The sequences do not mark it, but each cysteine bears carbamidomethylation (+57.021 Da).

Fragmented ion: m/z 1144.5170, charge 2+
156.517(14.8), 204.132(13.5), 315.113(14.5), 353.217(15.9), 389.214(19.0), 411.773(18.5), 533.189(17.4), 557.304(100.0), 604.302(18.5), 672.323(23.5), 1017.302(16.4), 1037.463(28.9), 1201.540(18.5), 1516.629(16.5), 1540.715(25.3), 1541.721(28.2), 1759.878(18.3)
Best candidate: SKPGCSMPEIWDVEDPANAGK (fairly high, 90%)
PTMs: only the fixed ones
Chemical formula: C97H150N26O34S2
Calculated monoisotopic mass: 2287.0249 Da
Bonds covered: 6 of 20
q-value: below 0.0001
Protein's organism: Homo sapiens
Observed mass: 2287.019 Da
Stretches of unproven order: S1-M7, P8-I10, W11-E14, P16-A17, N18-A19, G20-K21
Peak annotations: y2 (204.132) | y4 (389.214) | y6 (557.304) | y7 (672.323) | y11 (1201.540) | y14 (1540.715) | y14 M+1 (1541.721)

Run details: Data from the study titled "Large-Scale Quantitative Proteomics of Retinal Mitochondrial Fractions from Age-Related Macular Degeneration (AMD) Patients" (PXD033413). Organism of origin: Homo sapiens. Experimental condition: material: retinal pigment epithelium, organelle-enriched fraction; clinical group: early AMD (Minnesota Grading System stage 2). Digestion protease: trypsin. Recorded on Orbitrap Fusion Lumos.